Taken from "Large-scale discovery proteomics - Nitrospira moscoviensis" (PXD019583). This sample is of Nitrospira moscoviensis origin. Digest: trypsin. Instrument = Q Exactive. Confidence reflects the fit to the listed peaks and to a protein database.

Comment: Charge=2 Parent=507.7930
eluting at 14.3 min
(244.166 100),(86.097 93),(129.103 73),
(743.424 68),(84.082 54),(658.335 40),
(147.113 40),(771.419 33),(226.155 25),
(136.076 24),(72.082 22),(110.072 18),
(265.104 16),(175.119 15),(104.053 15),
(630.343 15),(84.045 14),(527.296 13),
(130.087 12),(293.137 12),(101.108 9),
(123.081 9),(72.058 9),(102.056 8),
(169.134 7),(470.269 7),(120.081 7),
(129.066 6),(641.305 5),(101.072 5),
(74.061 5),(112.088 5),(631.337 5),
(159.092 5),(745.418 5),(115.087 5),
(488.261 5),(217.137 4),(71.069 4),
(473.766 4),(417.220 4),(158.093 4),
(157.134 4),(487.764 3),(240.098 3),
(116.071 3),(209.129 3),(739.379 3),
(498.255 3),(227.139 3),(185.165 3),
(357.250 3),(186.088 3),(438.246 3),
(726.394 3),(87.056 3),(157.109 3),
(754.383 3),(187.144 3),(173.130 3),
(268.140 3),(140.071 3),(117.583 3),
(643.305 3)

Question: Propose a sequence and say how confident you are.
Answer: RAIEGMLPK
Estimated confidence: 0.99

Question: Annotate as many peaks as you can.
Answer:
- y(1), 147.11
- y(2), 244.17
- y(3), 357.25
- b(4), 470.27
- b(5), 527.30
- b(6), 658.34
- b(7), 771.42
- y(1)-H2O, 129.10
- y(1)-NH3, 130.09
- y(2)-H2O, 226.16
- y(2)-NH3, 227.14
- b(6)-NH3, 641.31
- a(6), 630.34
- a(7), 743.42
- imm. E-H2O, 84.05
- imm. K-NH3, 84.08
- imm. L/I, 86.10
- imm. K, 101.11
- imm. E, 102.06
- imm. M, 104.05
- imm. R-NH3, 112.09

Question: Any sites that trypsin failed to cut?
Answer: n = 1; after R1.

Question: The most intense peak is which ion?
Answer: Assignment for m/z 244.166: y(2), i.e. the last 2 residues (PK), charge 1+.

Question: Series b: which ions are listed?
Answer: b4, b5, b6 and b7.

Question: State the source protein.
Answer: Large ribosomal subunit protein uL13 (rplM, A0A0K2GC42), residues 103 to 111.